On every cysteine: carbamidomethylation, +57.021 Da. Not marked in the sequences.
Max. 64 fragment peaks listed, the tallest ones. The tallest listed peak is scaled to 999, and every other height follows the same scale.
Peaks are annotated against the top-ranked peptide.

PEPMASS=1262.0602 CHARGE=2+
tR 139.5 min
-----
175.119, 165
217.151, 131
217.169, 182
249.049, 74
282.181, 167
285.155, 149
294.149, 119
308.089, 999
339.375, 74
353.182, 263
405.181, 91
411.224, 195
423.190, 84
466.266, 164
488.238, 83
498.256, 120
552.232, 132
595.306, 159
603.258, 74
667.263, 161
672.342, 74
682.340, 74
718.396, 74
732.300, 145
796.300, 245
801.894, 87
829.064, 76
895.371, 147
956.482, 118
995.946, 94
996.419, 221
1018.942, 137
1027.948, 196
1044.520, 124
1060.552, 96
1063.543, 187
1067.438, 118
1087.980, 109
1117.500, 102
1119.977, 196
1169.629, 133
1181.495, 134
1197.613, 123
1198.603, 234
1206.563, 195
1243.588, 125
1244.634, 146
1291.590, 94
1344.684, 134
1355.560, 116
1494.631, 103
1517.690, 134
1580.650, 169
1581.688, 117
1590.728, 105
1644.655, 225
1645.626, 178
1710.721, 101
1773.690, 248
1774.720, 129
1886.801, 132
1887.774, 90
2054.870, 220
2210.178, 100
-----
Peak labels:
y(2) +M[+15.9949]K	294.149
y(3) +E	423.190
y(4) +E	552.232
y(5) +D	667.263
y(6) +E	796.300
y(7) +V	895.371
y(8) +T	996.419
y(9) +A	1067.438
y(10) +N	1181.495
y(12) +SS	1355.560
y(15) +SSD	1644.655
y(16) +E	1773.690
y(17) +L	1886.801
y(19) +PA	2054.870
y(19) 2+	1027.948
y(21) 2+ +PS	1119.977
b(3) +GNL	285.155
y(3)-H2O	405.181
y(4)-CH4SO	488.238
y(5)-CH4SO	603.258
y(6)-CH4SO	732.300
y(10)-CH4SO	1117.500
y(15)-CH4SO	1580.650
y(19)-H2O 2+	1018.942
y(21)-CH4SO 2+	1087.980
PAL internal	282.181
PSPA internal	353.182
PALE internal	411.224
PSPAL internal	466.266
PALES internal	498.256
PSPALE internal	595.306
Putative IDs: {"GNLPSPALESSDSSNATVEDEEM[+15.9949]K": "99%"}
Modified residues: oxidation on M23 | Precursor error: +3.7 ppm | Bonds covered: 15 of 23 | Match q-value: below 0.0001 | Protein: Calcium/calmodulin-dependent protein kinase (CaM kinase) II beta 1 isoform X8 (camk2b1, A0AC58JJN5) | Position in protein: 386-409 | Protein's organism: Danio rerio | Precursor neutral mass: 2522.106 Da | Residues whose order the peaks leave open: G1-L3, P4-S5, P6-A7, S10-D12, M23-K24

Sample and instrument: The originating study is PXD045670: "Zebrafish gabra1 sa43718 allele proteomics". The sample derives from Danio rerio. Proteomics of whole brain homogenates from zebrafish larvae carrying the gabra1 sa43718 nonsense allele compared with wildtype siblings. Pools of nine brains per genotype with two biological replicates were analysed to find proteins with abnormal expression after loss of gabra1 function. Sample conditions: material: whole brain homogenate. The digest was prepared with trypsin. Instrument of acquisition: Q Exactive.